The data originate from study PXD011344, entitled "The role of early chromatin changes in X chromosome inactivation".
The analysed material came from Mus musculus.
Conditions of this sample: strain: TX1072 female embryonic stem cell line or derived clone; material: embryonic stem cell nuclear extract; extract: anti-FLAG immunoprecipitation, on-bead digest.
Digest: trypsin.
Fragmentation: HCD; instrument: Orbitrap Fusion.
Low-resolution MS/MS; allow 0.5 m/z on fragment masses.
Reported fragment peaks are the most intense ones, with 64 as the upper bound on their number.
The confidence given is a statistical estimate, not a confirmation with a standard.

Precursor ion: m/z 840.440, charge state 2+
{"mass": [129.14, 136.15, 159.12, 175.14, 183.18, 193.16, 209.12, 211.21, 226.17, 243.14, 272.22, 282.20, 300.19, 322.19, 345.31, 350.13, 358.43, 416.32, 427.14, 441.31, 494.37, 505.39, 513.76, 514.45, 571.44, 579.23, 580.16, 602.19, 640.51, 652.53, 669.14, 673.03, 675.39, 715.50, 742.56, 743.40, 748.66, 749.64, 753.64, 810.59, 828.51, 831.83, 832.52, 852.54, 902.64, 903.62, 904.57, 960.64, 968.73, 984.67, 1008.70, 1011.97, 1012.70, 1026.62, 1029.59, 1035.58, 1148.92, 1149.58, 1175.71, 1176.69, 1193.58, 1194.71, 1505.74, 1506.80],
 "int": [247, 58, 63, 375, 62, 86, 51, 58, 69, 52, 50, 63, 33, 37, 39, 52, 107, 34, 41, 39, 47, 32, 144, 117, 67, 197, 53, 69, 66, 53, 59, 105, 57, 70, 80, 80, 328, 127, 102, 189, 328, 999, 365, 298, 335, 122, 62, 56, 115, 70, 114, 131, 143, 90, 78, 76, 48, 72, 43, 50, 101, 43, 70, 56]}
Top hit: RESLNIDSIFSKDR
How sure: 0.90
Modified residues: none
Molecular formula: C71H118N22O25
Theoretical neutral mass: 1678.8638 Da
Cleavages seen: 4 of 13
Protein: Ubiquitin carboxyl-terminal hydrolase 54 (Usp54, Q8BL06)
Residues: 522-535
Measured neutral mass: 1678.865 Da
Residues the ladder does not order: R1-D7, S8-I9, S11-D13
Annotated peaks: 831.83 [precursor-H2O++], 175.14 [y1], 828.51 [b7], 852.54 [y7], 129.14 [a1], 810.59 [b7-H2O], 753.64 [b13++ or y13-H2O++], 652.53 [y5], 1176.69 [y10-H2O], 272.22 [y2-H2O], 1175.71 [b10], 345.31 [a3], 505.39 [y4]